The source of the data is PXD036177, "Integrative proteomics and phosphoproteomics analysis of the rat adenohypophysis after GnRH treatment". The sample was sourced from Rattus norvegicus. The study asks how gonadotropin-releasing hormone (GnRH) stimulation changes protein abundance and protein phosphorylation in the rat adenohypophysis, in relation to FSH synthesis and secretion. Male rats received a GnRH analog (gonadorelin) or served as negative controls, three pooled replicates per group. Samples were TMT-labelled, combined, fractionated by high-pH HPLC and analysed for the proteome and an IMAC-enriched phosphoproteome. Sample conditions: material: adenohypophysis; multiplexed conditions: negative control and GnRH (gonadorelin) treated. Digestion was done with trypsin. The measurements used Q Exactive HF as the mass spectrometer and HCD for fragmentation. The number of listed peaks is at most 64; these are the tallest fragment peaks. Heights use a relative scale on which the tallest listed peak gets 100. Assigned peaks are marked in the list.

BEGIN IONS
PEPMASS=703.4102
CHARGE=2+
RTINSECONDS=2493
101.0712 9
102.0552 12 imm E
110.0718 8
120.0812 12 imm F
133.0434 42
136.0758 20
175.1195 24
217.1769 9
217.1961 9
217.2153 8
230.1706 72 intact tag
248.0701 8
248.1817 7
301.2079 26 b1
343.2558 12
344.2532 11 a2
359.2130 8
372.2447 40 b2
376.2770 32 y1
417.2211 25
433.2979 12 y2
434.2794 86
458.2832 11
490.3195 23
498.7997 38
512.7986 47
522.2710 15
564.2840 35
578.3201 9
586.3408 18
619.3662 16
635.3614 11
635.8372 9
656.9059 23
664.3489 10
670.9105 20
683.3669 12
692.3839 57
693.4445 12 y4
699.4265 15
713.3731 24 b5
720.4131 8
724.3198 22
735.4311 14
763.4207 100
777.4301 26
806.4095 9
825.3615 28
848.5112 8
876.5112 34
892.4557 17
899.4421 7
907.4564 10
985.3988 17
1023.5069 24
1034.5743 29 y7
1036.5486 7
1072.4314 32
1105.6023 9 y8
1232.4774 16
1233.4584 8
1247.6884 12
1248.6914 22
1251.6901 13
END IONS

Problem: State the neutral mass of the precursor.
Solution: It is 1404.806 Da, since (m/z − 1.00728) × 2 gives that value.

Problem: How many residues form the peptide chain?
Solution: 9 residues long.

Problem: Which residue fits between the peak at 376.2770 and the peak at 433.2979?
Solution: It works out to 57.0209, which fits glycine (G) (residue mass 57.0215).

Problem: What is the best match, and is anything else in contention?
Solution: [+229.1629]-AAPEDFLGK[+229.1629] - near certain

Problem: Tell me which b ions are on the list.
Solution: b1, b2 and b5.

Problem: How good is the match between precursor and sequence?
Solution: Theoretical m/z 703.4082; mass error +2.8 ppm.

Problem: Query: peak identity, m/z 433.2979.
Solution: The signal at m/z 433.2979 is annotated y2: the last 2 residues (GK), charge 1+.

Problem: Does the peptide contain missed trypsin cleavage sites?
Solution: No, none.